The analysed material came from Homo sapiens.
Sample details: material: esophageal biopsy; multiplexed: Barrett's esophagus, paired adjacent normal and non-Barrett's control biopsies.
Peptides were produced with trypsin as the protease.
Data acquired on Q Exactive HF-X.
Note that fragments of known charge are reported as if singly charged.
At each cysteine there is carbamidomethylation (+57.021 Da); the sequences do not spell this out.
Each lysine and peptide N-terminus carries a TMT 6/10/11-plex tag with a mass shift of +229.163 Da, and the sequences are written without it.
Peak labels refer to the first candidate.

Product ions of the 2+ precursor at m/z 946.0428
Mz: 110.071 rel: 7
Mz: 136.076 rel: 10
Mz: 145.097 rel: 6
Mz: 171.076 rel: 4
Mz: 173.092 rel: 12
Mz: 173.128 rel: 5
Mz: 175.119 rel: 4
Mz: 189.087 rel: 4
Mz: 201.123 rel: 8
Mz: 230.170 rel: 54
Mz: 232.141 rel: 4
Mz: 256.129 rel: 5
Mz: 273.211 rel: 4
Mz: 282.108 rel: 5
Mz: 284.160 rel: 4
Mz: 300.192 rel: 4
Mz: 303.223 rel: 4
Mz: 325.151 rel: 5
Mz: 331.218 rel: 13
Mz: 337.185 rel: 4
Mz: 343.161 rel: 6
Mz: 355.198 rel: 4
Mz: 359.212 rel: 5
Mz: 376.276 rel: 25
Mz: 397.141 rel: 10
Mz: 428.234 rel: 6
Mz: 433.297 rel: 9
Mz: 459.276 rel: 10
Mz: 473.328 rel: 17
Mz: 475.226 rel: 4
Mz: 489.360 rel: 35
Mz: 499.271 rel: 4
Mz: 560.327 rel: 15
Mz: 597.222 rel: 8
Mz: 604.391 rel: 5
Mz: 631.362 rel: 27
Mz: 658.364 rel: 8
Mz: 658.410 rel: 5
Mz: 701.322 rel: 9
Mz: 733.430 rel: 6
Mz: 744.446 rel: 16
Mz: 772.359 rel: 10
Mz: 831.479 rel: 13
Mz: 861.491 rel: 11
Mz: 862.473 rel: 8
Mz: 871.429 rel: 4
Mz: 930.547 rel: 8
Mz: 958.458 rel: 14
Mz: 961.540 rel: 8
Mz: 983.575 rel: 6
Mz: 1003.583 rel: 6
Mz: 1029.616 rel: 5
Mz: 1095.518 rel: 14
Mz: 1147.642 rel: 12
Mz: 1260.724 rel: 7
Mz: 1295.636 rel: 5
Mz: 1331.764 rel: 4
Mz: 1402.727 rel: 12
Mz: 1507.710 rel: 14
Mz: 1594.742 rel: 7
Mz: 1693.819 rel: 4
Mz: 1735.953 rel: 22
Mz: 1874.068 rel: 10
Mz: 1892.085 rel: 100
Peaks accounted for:
| m/z | ion |
|---|---|
| 230.170 | whole tag |
| 300.192 | internal-ISV |
| 303.223 | a(1) |
| 331.218 | b(1) |
| 376.276 | y(1) |
| 459.276 | b(2) |
| 489.360 | y(2) |
| 560.327 | b(3) |
| 604.391 | y(3) |
| 631.362 | b(4) |
| 733.430 | y(4) |
| 744.446 | b(5) |
| 831.479 | b(6) |
| 862.473 | y(5) |
| 930.547 | b(7) |
| 961.540 | y(6) |
| 1029.616 | b(8) |
| 1147.642 | y(8) |
| 1260.724 | y(9) |
| 1331.764 | y(10) |
| 1402.727 | b(11) |
Top hit: TQTAISVVEEDLK (confidence 99%)
Mods: only the fixed ones; Elemental formula: C77[13C]8H145N17[15N]2O28; Precursor mass error: -0.3 ppm; Cleavages seen: 12 of 12; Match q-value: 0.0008; Taxon: Homo sapiens; Observed mass: 1890.071 Da